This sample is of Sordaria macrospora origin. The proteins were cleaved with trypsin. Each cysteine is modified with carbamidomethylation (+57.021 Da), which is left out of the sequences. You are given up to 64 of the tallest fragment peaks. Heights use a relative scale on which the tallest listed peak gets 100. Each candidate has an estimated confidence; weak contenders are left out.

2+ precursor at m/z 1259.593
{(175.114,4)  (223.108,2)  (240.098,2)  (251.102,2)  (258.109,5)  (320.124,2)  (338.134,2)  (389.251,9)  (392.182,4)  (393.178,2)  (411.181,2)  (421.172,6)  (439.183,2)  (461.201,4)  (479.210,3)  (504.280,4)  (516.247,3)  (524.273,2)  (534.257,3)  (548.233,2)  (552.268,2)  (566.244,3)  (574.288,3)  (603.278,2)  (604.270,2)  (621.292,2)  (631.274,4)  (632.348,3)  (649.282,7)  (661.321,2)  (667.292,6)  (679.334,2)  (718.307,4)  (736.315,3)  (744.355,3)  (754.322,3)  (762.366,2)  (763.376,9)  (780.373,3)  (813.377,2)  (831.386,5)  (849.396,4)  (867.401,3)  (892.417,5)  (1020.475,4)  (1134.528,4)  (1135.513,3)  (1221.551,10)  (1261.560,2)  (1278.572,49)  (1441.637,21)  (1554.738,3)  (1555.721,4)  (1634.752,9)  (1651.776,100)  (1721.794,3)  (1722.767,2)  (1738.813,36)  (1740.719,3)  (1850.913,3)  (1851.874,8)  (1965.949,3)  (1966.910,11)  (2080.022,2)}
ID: TSSYLDLSPLYGSNQEMQDTIR
P(correct): 99%
Close rivals: none found
Chemical formula: C107H168N28O40S | Calculated monoisotopic mass: 2517.1693 Da | Cleavages seen: 16 of 21 | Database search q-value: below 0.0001 | Protein: Linoleate diol synthase (SMACR_09193, A0A8S9A3N1) | Neutral mass: 2517.171 Da | Order not shown by the fragments: T1-Y4, T20-R22
Annotated peaks:
389.251 → y3
504.280 → y4
632.348 → y5
763.376 → y6
892.417 → y7
1020.475 → y8
1134.528 → y9
1221.551 → y10
1278.572 → y11
1441.637 → y12
1554.738 → y13
1651.776 → y14
1738.813 → y15
1851.874 → y16
1966.910 → y17
2080.022 → y18
439.183 → b4
552.268 → b5
667.292 → b6
780.373 → b7
867.401 → b8
1261.560 → y11-NH3
631.274 → y11-NH3++
1634.752 → y14-NH3
1721.794 → y15-NH3
258.109 → b3-H2O
421.172 → b4-H2O
534.257 → b5-H2O
649.282 → b6-H2O
762.366 → b7-H2O
849.396 → b8-H2O
524.273 → a5
223.108 → internal SY-CO
251.102 → internal SY
320.124 → internal SSY-H2O
338.134 → internal SSY
392.182 → internal YLD
479.210 → internal SYLD